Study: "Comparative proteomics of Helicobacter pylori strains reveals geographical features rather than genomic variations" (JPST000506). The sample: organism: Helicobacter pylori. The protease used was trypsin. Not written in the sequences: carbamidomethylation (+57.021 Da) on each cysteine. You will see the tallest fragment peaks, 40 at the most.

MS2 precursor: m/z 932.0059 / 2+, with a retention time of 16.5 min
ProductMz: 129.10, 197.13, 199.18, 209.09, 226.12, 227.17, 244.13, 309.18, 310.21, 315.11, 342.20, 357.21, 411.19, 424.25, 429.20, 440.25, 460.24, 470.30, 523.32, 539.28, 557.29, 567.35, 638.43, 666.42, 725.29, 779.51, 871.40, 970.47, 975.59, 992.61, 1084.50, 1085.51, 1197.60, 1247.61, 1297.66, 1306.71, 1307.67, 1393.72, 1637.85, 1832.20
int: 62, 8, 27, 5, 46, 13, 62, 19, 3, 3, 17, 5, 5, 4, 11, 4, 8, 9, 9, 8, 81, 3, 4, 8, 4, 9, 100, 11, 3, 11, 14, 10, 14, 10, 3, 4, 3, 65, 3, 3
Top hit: IIDKPVINVPGCPPSEK [confident, 99%]
PTMs: only the fixed ones
Chemical formula: C83H139N21O25S
Monoisotopic mass: 1861.9972 Da
Mass error: +0.0 ppm
Share of listed intensity explained: 84%
Precursor neutral mass: 1861.997 Da
Order taken from the database: P10-C12, P14-K17
Explained peaks: y8 = 871.40; y5 = 557.29; y13 = 1393.72; y1-H2O = 129.10; DK internal = 244.13; a2 = 199.18; b3 = 342.20; y10 = 1084.50; y11 = 1197.60; b2 = 227.17; y9 = 970.47; b9 = 992.61; y10 iso1 = 1085.51; PVINV internal = 523.32; b7 = 779.51; b4 = 470.30; y5-H2O = 539.28; b6 = 666.42; y4 = 460.24; PV internal = 197.13; IDK internal = 357.21; PPSE internal = 411.19; PVIN internal = 424.25; a6 = 638.43; b12 = 1306.71; DKPV internal = 440.25; b5 = 567.35; PGC internal = 315.11; PVI internal = 310.21; b9-NH3 = 975.59